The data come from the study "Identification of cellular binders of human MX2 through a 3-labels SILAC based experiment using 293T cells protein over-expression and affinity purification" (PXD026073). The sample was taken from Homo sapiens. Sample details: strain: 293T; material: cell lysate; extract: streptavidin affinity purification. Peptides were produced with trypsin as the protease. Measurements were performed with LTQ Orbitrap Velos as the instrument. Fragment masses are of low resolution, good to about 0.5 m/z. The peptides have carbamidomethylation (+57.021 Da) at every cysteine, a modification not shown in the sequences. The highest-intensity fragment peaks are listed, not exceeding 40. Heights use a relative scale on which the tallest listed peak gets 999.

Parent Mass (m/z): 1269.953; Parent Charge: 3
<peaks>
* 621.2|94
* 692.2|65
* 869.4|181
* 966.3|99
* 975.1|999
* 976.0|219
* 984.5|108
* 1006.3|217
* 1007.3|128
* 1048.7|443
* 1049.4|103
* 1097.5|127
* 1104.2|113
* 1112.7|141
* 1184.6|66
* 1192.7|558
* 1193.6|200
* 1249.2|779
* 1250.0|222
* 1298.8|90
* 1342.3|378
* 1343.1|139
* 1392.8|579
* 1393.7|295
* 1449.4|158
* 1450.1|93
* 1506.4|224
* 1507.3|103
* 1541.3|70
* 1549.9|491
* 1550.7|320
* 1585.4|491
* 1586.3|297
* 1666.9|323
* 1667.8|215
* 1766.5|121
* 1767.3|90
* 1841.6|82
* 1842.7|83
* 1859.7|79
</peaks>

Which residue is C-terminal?
Arginine [R].

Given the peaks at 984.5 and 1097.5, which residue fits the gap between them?
Gap 113.0: leucine or isoleucine (L/I), residue mass 113.1.

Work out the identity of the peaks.
y8 at 869.4 | y9 at 984.5 | y10 at 1097.5 | y18^2+ at 975.1 | y19^2+ at 1048.7 | y20^2+ at 1112.7 | y21^2+ at 1192.7 | y22^2+ at 1249.2 | y23^2+ at 1298.8 | y24^2+ at 1342.3 | y25^2+ at 1392.8 | y26^2+ at 1449.4 | y27^2+ at 1506.4 | y28^2+ at 1549.9 | y29^2+ at 1585.4 | y30^2+ at 1666.9 | y32^2+ at 1766.5 | b16 at 1859.7 | b5-H2O at 621.2 | b6-H2O at 692.2 | b9-H2O at 1006.3 | b9-H2O iso1 at 1007.3

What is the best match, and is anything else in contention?
EM[Oxidation]AQYASNITSVLCQFPSQQIANILDSHAATLNR
Confidence in the match: 0.99

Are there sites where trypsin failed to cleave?
Zero missed sites.

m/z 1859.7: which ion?
At m/z 1859.7 the ion is b16, which denotes the first 16 residues (EMAQYASNITSVLCQF), charge 1+.

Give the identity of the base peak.
The peak at m/z 975.1 is assigned to y18^2+, which represents the last 18 residues (PSQQIANILDSHAATLNR), charge 2+.

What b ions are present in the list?
b16.